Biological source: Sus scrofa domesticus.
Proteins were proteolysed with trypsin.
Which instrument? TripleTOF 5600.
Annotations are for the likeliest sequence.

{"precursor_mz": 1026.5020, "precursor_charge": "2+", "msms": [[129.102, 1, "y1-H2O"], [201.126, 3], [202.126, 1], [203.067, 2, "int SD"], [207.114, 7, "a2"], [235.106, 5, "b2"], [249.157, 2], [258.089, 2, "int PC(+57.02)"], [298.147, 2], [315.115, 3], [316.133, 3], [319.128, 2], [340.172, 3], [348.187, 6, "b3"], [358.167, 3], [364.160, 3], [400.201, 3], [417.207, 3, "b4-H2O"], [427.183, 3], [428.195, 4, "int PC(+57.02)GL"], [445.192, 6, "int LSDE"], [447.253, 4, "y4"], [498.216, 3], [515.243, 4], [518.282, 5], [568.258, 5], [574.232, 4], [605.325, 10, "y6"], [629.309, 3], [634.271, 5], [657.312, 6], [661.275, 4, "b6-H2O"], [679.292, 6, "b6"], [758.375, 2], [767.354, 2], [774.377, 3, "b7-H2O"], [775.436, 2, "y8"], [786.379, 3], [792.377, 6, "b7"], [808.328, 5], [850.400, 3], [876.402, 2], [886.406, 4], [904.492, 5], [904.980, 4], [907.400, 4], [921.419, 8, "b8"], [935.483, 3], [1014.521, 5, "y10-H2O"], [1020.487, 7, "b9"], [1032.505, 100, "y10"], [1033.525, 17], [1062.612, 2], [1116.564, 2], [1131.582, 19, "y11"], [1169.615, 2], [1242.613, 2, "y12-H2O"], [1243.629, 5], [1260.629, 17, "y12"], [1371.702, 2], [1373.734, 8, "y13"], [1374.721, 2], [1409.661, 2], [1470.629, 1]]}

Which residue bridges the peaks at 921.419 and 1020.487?
The match is valine (V): gap 99.068, residue mass 99.068.

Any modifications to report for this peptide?
Yes. Modification list: carbamidomethylation on C11.

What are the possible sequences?
AYLSDELEVPC(+57.02)GLSAAQTK
Confidence in the match: 0.99

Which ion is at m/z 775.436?
At m/z 775.436: y8, corresponding to the last 8 residues (GLSAAQTK), charge 1+.

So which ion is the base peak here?
Peak m/z 1032.505 -> y10: the last 10 residues (PCGLSAAQTK), charge 1+.

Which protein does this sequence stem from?
Cilia and flagella associated protein 161 (CFAP161, A0A8D0NDY1), residues 123 to 141; it is shared, with other genes numbering 1.